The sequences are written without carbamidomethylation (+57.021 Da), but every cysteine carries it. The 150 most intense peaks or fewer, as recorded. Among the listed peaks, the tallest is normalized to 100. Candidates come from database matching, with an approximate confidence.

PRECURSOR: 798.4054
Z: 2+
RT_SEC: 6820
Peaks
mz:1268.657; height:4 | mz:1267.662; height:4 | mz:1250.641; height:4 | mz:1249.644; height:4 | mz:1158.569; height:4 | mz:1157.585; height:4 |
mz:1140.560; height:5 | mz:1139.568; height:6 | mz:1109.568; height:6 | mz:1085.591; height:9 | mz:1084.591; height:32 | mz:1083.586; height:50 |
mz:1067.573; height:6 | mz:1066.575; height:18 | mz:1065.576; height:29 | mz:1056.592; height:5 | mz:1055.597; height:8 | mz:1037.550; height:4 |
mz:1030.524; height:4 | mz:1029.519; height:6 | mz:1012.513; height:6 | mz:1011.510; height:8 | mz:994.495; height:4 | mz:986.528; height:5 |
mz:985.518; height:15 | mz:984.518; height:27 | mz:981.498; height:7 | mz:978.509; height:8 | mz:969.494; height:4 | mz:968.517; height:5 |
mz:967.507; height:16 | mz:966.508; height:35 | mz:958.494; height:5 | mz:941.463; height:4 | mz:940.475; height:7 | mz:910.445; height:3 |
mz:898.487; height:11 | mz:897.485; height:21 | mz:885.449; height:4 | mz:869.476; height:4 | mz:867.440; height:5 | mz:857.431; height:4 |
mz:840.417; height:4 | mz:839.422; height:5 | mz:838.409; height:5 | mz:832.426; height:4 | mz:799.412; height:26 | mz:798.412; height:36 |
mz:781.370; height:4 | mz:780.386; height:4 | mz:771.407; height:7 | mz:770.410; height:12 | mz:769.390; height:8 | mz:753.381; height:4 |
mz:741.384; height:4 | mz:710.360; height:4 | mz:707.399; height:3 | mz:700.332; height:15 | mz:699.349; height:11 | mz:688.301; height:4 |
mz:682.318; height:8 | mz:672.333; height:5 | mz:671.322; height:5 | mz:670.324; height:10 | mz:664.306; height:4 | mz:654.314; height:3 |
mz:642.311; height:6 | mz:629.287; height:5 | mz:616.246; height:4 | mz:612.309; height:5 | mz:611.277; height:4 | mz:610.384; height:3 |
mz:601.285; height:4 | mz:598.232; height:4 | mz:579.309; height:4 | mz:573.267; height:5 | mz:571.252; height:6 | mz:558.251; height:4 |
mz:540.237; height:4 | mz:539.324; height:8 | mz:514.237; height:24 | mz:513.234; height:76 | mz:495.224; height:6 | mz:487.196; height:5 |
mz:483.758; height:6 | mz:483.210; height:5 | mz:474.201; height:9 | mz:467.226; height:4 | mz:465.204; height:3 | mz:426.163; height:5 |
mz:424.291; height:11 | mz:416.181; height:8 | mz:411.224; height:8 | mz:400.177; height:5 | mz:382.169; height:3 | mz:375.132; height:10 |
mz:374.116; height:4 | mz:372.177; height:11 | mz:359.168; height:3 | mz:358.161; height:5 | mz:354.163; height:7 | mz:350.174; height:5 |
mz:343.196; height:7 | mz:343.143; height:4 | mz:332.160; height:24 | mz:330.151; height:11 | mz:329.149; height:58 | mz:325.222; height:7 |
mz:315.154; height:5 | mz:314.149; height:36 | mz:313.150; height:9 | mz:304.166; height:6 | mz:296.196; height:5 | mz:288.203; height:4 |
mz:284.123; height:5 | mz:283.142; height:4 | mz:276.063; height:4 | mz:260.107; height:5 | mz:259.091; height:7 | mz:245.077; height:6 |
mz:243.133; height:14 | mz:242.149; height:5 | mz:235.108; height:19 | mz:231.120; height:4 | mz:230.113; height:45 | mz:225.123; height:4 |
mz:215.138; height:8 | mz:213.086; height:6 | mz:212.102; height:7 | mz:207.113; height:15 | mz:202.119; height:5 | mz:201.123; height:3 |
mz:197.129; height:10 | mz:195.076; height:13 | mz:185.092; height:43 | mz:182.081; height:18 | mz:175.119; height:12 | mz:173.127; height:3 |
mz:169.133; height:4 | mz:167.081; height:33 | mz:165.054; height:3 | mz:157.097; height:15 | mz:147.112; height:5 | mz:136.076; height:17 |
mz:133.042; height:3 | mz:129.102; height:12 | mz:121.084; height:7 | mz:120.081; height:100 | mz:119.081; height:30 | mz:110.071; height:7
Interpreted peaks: 182.081 = y1+ +Y, 329.149 = y2+ +F, 416.181 = y3+ +S, 513.234 = y4+ +P, 325.222 = b3+ +KPV, 424.291 = b4+ +V, 699.349 = b6+ +DC, 897.485 = b8+ +VV, 984.518 = b9+ +S, 1083.586 = b10+ +V, 1267.662 = b12+ +PS, 495.224 = y4-H2O+, 780.386 = y7-H2O+, 682.318 = b6-NH3+, 966.508 = b9-H2O+, 483.758 = b9-H2O++, 1065.576 = b10-H2O+, 1250.641 = b12-NH3+, 1055.597 = a10+, 798.412 = parent++, 157.097 = int PS-CO, 167.081 = int PS-H2O, 169.133 = int PV-CO, 185.092 = int PS, 197.129 = int PV, 207.113 = int SF-CO, 235.108 = int SF, 260.107 = int CV, 276.063 = int DC, 296.196 = int PVV, 314.149 = int PSF-H2O, 332.160 = int PSF, 375.132 = int VDC, 411.224 = int PVVD, 474.201 = int VVDC, 571.252 = int PVVDC, 670.324 = int PVVDCV, 120.081 = F immonium, 133.042 = C(cam) immonium, 136.076 = Y immonium, 121.084 = F immonium isotope, 315.154 = int PSF-H2O isotope, 330.151 = y2+ isotope, 514.237 = y4+ isotope, 671.322 = int PVVDCV isotope, 898.487 = b8+ isotope, 967.507 = b9-H2O+ isotope, 968.517 = b9-H2O+ 2nd isotope, 985.518 = b9+ isotope, 986.528 = b9+ 2nd isotope, 1056.592 = a10+ isotope, 1066.575 = b10-H2O+ isotope, 1067.573 = b10-H2O+ 2nd isotope, 1084.591 = b10+ isotope, 1085.591 = b10+ 2nd isotope, 1268.657 = b12+ isotope
Leading candidate: KPVVDCVVSVPSFY, confident
Molecular formula: C74H114N16O21S | Theoretical neutral mass: 1594.8065 Da | Share of listed intensity explained: 62% | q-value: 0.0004 | Protein's organism: Mus musculus | Observed mass: 1594.796 Da

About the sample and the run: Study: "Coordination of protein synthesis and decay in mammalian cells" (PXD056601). The material is from Mus musculus. Protein cleavage by trypsin. Mass spectrometer: Orbitrap Exploris 480. Fragmentation method: HCD.